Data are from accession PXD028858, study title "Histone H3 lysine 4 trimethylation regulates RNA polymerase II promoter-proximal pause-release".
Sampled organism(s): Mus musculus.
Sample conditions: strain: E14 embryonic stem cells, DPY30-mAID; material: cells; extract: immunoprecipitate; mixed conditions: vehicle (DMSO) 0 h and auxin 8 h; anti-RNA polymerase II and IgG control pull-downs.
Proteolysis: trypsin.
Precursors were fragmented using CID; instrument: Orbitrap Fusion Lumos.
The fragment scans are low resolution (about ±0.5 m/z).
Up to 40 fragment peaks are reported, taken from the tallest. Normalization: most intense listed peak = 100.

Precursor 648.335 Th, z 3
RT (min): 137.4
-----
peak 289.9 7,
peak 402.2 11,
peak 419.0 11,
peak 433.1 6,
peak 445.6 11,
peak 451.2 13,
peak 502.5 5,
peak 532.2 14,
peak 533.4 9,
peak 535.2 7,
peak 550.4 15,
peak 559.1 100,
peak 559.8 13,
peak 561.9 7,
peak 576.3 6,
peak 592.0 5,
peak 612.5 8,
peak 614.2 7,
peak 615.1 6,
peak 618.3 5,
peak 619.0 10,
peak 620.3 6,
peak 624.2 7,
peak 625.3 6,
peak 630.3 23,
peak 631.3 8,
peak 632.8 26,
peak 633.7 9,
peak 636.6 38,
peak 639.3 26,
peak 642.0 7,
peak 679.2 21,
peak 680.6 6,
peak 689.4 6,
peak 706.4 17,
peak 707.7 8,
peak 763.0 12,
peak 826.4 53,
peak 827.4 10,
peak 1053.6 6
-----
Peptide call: [TMTpro]-QQQNSNIFFLEDR
Confidence in the match: confident
Modifications: a TMTpro tag on the N-terminus; Formula: C79[13C]7H132N22[15N]2O27; Monoisotopic mass: 1941.9869 Da; Intensity explained: 56%; Backbone bonds with an ion: 8 of 12; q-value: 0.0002; Source protein: Asnsd1 upstream reading frame (Asdurf, A0A494BB10); Protein's organism: Mus musculus; Measured neutral mass: 1941.983 Da
Annotated peaks: 289.9: y2, 402.2: y3-NH3 or b4^2, 419.0: y3, 433.1: b1, 532.2: y4, 550.4: b7-H2O^2, 559.1: b7^2, 561.9: y9-H2O^2, 619.0: y10-H2O^2, 632.8: b8^2, 679.2: y5, 689.4: b3, 706.4: b9^2, 763.0: b10^2, 826.4: y6, 1053.6: y8